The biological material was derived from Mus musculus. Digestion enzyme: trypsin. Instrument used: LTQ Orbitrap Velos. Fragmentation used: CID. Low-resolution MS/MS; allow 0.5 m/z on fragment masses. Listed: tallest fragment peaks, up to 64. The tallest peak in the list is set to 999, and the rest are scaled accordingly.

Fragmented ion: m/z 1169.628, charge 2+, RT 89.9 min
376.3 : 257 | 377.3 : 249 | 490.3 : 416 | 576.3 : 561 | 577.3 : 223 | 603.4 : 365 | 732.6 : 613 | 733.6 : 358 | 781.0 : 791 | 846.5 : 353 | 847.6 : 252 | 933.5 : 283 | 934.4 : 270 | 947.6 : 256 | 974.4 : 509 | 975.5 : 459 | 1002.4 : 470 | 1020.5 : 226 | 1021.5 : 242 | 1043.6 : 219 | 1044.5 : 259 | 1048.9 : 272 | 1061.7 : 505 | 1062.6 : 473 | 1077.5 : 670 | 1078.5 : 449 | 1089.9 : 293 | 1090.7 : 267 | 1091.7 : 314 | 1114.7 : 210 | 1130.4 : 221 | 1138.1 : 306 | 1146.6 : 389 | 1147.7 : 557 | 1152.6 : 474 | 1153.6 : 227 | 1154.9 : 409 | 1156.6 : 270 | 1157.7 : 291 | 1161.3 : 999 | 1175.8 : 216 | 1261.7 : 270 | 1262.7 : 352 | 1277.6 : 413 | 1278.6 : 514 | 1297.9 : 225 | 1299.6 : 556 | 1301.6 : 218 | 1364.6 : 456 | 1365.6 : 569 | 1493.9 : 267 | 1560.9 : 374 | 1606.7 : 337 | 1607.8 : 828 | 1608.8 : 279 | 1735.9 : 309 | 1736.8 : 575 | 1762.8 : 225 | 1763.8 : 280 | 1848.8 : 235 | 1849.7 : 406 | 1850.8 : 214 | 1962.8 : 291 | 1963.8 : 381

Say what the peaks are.
1077.5 = y7 | 732.6 = b4 | 576.3 = y3 | 974.4 = b6 | 1061.7 = b7 | 1364.6 = y10 | 1078.5 = y7 iso1 | 490.3 = b2 | 1277.6 = y9 | 1963.8 = b15 iso1 | 603.4 = b3 | 733.6 = b4 iso1 | 846.5 = b5 | 1606.7 = y12 | 1735.9 = y13 | 1157.7 = b8-NH3 | 1962.8 = b15 | 933.5 = y5 | 1763.8 = b13 iso1 | 1261.7 = b9 | 1156.6 = b8-H2O | 1044.5 = b7-NH3 | 376.3 = y1 | 1848.8 = y14 | 1020.5 = y6 | 1762.8 = b13 | 577.3 = y3 iso1 | 1043.6 = b7-H2O | 1301.6 = b10-NH3

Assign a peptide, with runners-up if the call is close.
  [+229.1629]-FLLENQSLSGSC[+125.0477]ESLK[+229.1629] (high)

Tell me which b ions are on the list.
b2, b3, b4, b5, b6, b7, b9, b13 and b15.